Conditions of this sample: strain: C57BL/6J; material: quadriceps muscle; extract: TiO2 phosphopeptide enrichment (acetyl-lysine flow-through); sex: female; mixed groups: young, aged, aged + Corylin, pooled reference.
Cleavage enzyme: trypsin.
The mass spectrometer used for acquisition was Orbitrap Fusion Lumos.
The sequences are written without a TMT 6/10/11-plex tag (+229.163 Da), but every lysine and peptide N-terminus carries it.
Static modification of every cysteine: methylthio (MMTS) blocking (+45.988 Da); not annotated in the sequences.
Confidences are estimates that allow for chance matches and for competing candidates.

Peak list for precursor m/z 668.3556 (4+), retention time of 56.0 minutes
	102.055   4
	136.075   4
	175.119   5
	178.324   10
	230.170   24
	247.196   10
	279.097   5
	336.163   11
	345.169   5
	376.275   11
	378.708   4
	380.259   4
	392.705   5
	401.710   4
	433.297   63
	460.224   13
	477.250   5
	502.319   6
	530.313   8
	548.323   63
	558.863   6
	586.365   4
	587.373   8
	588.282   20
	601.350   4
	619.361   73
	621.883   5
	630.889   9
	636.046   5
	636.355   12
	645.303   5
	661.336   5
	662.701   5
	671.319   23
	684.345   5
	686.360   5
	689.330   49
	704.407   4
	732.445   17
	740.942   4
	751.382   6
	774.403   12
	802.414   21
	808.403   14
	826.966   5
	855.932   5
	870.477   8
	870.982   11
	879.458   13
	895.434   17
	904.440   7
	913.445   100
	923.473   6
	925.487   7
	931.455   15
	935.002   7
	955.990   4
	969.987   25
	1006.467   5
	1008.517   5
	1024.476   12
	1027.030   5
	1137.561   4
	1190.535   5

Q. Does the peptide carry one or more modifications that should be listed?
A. No reportable modification.

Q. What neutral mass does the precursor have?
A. With 1.00728 as the proton mass, (m/z − 1.00728) × 4 = 2669.393 Da.

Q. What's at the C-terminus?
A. It is lysine (K).

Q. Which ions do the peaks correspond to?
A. 376.275 is y1; 433.297 is y2; 548.323 is y3; 619.361 is y4; 732.445 is y5; 740.942 is y9++; 826.966 is y11++; 870.477 is y12++; 935.002 is y13++; 460.224 is b2; 588.282 is b3; 689.330 is b4; 802.414 is b5; 931.455 is b6; 1190.535 is b9; 774.403 is b10++; 855.932 is b11++; 913.445 is b12++; 969.987 is b13++; 530.313 is y3-H2O; 601.350 is y4-H2O; 671.319 is b4-H2O; 904.440 is b12-H2O++; 661.336 is a4; 279.097 is internal YD; 636.355 is internal DKY; 751.382 is internal DKYD; 102.055 is E immonium; 136.075 is Y immonium; 230.170 is cleaved tag; 870.982 is y12++ isotope

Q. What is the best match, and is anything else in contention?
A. DDQTLESGDKYDIIADGK (0.99)

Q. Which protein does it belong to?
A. Titin (Ttn, A2ASS6), residues 14376 to 14393.

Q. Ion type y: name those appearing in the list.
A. y1, y2, y3, y4, y5, y9, y11, y12 and y13.

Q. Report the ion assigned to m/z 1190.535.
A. m/z 1190.535 is labelled b9, which refers to the first 9 residues (DDQTLESGD), charge 1+.

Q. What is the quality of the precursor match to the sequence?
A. The calculated m/z comes out at 668.3574, for an error of -2.7 ppm.